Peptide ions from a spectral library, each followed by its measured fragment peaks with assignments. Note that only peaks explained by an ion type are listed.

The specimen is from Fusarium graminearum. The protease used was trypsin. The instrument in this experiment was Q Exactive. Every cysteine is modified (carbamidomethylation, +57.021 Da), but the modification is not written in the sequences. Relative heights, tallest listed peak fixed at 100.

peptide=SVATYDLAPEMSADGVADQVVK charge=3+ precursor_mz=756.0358
• 159.113 ... 61 = a2
• 173.092 ... 13 = int(AT)
• 187.108 ... 47 = b2
• 199.108 ... 29 = int(PE-CO)
• 227.103 ... 56 = int(PE)
• 240.135 ... 17 = b3-H2O
• 246.182 ... 25 = y2
• 258.145 ... 16 = b3
• 315.134 ... 22 = int(ADQ)
• 341.183 ... 16 = b4-H2O
• 343.161 ... 16 = int(DQV)
• 358.143 ... 20 = int(PEM)
• 380.147 ... 17 = int(TYD)
• 414.199 ... 11 = int(VADQ)
• 451.184 ... 16 = int(ATYD)
• 473.312 ... 18 = y4
• 588.340 ... 27 = y5
• 619.276 ... 12 = b6-H2O
• 631.239 ... 21 = int(PEMSAD)
• 637.285 ... 11 = b6
• 659.373 ... 100 = y6
• 714.347 ... 17 = y14-H2O^2
• 723.349 ... 25 = y14^2
• 732.356 ... 19 = b7-H2O
• 758.440 ... 15 = y7
• 803.395 ... 32 = b8-H2O
• 815.465 ... 69 = y8
• 930.495 ... 69 = y9
• 1001.532 ... 36 = y10
• 1070.546 ... 10 = y11-H2O
• 1088.565 ... 36 = y11
• 1219.607 ... 26 = y12
• 1348.639 ... 11 = y13
• 1427.696 ... 11 = y14-H2O
• 1445.712 ... 28 = y14
Est. probability: 0.99

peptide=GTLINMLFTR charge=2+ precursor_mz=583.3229
• 86.097 ... 100 = Imm-L/I
• 120.081 ... 11 = Imm-F
• 131.082 ... 5 = a2
• 141.067 ... 4 = b2-H2O
• 159.077 ... 6 = b2
• 175.119 ... 10 = y1
• 187.145 ... 6 = int(TL-CO)
• 197.130 ... 2 = int(TL-H2O)
• 199.181 ... 14 = int(LI-CO)
• 215.140 ... 4 = int(TL)
• 227.176 ... 3 = int(LI)
• 228.134 ... 4 = int(IN)
• 246.091 ... 4 = int(NM)
• 254.150 ... 45 = b3-H2O
• 259.141 ... 2 = y2-NH3
• 272.161 ... 11 = b3
• 276.167 ... 5 = y2
• 341.221 ... 2 = int(LIN)
• 359.176 ... 5 = int(INM)
• 406.208 ... 4 = y3-NH3
• 423.236 ... 14 = y3
• 536.320 ... 16 = y4
• 667.361 ... 17 = y5
• 764.376 ... 7 = y6-NH3
• 781.405 ... 72 = y6
• 877.465 ... 2 = y7-NH3
• 894.490 ... 31 = y7
• 1007.566 ... 8 = y8
Est. probability: 0.99

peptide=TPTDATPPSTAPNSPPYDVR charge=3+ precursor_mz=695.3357
• 171.113 ... 5 = a2
• 175.119 ... 12 = y1
• 184.108 ... 7 = int(PN-CO)
• 199.108 ... 7 = b2
• 212.104 ... 36 = int(PN)
• 274.188 ... 100 = y2
• 282.145 ... 8 = b3-H2O
• 299.135 ... 26 = int(PNS)
• 365.183 ... 16 = y6-NH3^2
• 373.696 ... 25 = y6^2
• 383.194 ... 9 = int(TPPS)
• 385.172 ... 6 = int(PTDA)
• 408.206 ... 14 = y7-H2O^2
• 415.183 ... 6 = b4
• 454.231 ... 19 = int(PPSTA)
• 468.211 ... 13 = b5-H2O
• 473.204 ... 13 = int(PPYD)
• 486.222 ... 12 = b5
• 514.251 ... 7 = y9-NH3^2
• 522.761 ... 12 = y9^2
• 569.259 ... 28 = b6-H2O
• 587.269 ... 46 = b6
• 649.333 ... 44 = y5
• 666.314 ... 9 = b7-H2O
• 684.322 ... 9 = b7
• 729.364 ... 7 = y6-NH3
• 746.385 ... 83 = y6
• 749.375 ... 6 = y14^2
• 833.417 ... 50 = y7
• 850.397 ... 12 = b9-H2O
• 930.436 ... 7 = y8-NH3
• 934.446 ... 5 = y18-H2O^2
• 947.460 ... 27 = y8
• 951.445 ... 14 = b10-H2O
• 969.454 ... 5 = b10
• 1022.483 ... 10 = b11-H2O
• 1026.502 ... 5 = y9-H2O
• 1027.492 ... 15 = y9-NH3
• 1040.490 ... 10 = b11
• 1044.515 ... 88 = y9
Est. probability: 0.95